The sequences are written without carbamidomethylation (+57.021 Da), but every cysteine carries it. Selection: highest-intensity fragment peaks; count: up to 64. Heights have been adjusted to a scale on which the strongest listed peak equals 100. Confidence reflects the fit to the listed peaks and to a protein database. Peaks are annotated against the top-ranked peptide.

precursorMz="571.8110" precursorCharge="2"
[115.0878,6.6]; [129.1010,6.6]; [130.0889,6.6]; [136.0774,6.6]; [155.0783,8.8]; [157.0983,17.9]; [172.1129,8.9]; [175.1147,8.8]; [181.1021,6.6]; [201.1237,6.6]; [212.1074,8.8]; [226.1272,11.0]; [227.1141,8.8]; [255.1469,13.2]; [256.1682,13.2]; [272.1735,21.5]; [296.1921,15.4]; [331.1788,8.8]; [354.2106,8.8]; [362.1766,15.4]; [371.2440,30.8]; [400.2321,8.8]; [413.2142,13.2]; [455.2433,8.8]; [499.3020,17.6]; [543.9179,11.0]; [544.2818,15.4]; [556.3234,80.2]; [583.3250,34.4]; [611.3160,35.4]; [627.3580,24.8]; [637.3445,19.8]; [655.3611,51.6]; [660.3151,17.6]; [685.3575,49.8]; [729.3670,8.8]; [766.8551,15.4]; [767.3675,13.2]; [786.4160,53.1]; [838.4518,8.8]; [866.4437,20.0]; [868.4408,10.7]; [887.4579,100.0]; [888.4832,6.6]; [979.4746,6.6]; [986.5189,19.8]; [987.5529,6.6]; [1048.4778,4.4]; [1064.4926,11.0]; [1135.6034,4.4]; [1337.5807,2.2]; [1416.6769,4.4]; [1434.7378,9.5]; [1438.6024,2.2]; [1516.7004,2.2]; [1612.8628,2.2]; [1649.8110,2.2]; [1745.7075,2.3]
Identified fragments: 887.4579 -> y8, 556.3234 -> y5, 786.4160 -> y7, 685.3575 -> y6, 986.5189 -> y9, 157.0983 -> b2, 499.3020 -> y4, 256.1682 -> b3, 129.1010 -> a2
Best candidate: GVVTTEGPNLR
Confidence in the match: secure, 99%
Modified residues: none
Molecular formula: C48H83N15O17
Theoretical neutral mass: 1141.6091 Da
Intensity explained: 38%
Bond coverage: 6 of 10
Measured neutral mass: 1141.607 Da

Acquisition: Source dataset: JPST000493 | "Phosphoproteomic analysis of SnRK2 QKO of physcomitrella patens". Experimental condition: organism: Physcomitrella patens. Enzyme: trypsin. Spectra were acquired on TripleTOF 5600.